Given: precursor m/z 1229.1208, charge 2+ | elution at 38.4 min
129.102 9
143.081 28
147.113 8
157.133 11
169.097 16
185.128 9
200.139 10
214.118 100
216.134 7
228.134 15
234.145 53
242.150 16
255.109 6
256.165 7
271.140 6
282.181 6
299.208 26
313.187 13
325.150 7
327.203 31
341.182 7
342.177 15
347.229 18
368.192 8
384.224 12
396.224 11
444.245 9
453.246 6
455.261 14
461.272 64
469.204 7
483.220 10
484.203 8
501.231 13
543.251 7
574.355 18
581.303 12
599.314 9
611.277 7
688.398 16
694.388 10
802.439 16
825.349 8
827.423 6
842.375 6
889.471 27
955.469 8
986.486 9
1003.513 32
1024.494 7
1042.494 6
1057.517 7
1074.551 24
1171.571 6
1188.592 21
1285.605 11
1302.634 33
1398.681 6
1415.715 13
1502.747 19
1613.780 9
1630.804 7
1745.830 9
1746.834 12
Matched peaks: {"147.11": "y(1)", "234.15": "y(2)", "347.23": "y(3)", "461.27": "y(4)", "574.36": "y(5)", "688.40": "y(6)", "802.44": "y(7)", "889.47": "y(8)", "1003.51": "y(9)", "1074.55": "y(10)", "1188.59": "y(11)", "1302.63": "y(12)", "1415.72": "y(13)", "1502.75": "y(14)", "1630.80": "y(15)", "1745.83": "y(16)", "143.08": "b(2)", "214.12": "b(3)", "327.20": "b(4)", "455.26": "b(5)", "599.31": "b(7)", "827.42": "b(9)", "955.47": "b(10)", "129.10": "y(1)-H2O", "216.13": "y(2)-H2O", "444.25": "y(4)-NH3", "986.49": "y(9)-NH3", "1057.52": "y(10)-NH3", "1171.57": "y(11)-NH3", "1285.61": "y(12)-NH3", "1398.68": "y(13)-NH3", "1613.78": "y(15)-NH3", "581.30": "b(7)-H2O", "694.39": "b(8)-H2O", "1024.49": "b(11)-H2O", "299.21": "a(4)", "157.13": "internal AL-CO", "185.13": "internal AL", "200.14": "internal LN-CO", "228.13": "internal LN", "242.15": "internal LQ", "256.17": "internal AAL", "313.19": "internal ALQ", "342.18": "internal LNN", "384.22": "internal AALQ", "1746.83": "y(16) 13C"}
Interpretation: AAALQGSLDQSLNNANSNNINISK (99%)
Theoretical neutral mass: 2456.2255 Da
Precursor error: +0.6 ppm
Share of listed intensity explained: 85%
Backbone bonds with an ion: 21 of 23
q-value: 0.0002
Precursor neutral mass: 2456.227 Da
Termini: one end was not made by the enzyme
Stretches of unproven order: G6-S7

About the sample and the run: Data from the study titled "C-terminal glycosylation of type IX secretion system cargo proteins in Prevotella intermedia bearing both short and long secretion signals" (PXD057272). The sample under study is from Prevotella intermedia ATCC 25611 = DSM 20706. Recorded for this sample: strain: ATCC 25611; medium: brain-heart infusion and tryptic soy broth with hemin, vitamin K and cysteine; time: 24 h growth. Cleavage enzyme: trypsin. MS used: Orbitrap Fusion Lumos.